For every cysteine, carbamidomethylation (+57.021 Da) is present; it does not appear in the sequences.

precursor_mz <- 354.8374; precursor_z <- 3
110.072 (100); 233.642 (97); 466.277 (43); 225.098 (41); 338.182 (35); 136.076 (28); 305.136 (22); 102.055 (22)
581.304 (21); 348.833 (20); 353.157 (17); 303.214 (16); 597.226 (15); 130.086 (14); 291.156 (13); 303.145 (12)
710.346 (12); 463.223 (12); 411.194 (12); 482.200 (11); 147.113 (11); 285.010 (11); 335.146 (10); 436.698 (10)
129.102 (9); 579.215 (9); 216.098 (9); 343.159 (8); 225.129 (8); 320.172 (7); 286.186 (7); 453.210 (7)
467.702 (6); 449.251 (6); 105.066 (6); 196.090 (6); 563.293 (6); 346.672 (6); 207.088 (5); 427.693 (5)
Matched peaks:
m/z 110.07: imm H
m/z 233.64: y3++
m/z 466.28: y3
m/z 225.10: b2
m/z 136.08: imm Y
m/z 102.06: imm E
m/z 581.30: y4
m/z 348.83: precursor-H2O+++
m/z 353.16: b3
m/z 303.21: y2
m/z 597.23: b5
m/z 130.09: y1-NH3
m/z 291.16: y4++
m/z 710.35: y5
m/z 463.22: y7++
m/z 411.19: y6-NH3++
m/z 482.20: b4
m/z 147.11: y1
m/z 335.15: b3-H2O
m/z 129.10: y1-H2O
m/z 579.22: b5-H2O
m/z 216.10: internal SQ
m/z 225.13: y3-NH3++
m/z 320.17: internal YR
m/z 286.19: y2-NH3
m/z 449.25: y3-NH3
m/z 563.29: y4-H2O
m/z 346.67: y5-H2O++
m/z 207.09: b2-H2O
Proposed sequence: HSQEDYRK
Match confidence: very high, 99%
Lower-ranked matches: n/a
Calculated monoisotopic mass: 1061.4890 Da
Error: +1.3 ppm
Intensity explained: 82%
From protein: Inositol 1,4,5-trisphosphate-gated calcium channel ITPR3 (ITPR3, Q14573)
Organism: Homo sapiens
Precursor neutral mass: 1061.490 Da
Order not shown by the fragments: none

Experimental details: The specimen is from Homo sapiens. Experimental condition: material: colorectal tissue, microdissected cells (FFPE); clinical group: adenoma. The digesting enzyme was trypsin. The fragmentation method was HCD.